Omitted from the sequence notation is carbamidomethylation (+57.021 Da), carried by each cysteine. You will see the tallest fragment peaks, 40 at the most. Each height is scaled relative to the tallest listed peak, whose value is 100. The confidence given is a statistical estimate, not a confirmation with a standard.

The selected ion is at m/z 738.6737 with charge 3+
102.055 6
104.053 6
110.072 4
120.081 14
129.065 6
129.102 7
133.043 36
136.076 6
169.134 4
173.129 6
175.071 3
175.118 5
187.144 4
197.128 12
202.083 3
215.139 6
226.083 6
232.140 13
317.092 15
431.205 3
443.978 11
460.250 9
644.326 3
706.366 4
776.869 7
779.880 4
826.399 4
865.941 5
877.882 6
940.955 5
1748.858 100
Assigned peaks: 175.118 (y1 +R) | 232.140 (y2 +G) | 460.250 (y4 +VE) | 776.869 (y16²⁺) | 1748.858 (y18 +PV) | 175.071 (b2 +SS) | 317.092 (b3-H2O) | 129.065 (internal AG) | 169.134 (internal PV-CO) | 197.128 (internal PV) | 102.055 (imm E) | 104.053 (imm M) | 133.043 (imm C(cam))
Potential peptides:
1. SSCMPVMGVAAIVGLAGDVEGR and a calcium ion in place of two protons (+37.947 Da), position not fixed by the fragments [40%]
2. anything else [60%]
Precursor neutral mass: 2212.999 Da

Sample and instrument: Sample conditions: material: cell pellet. Protease for the digest: trypsin. Recorded on Q Exactive.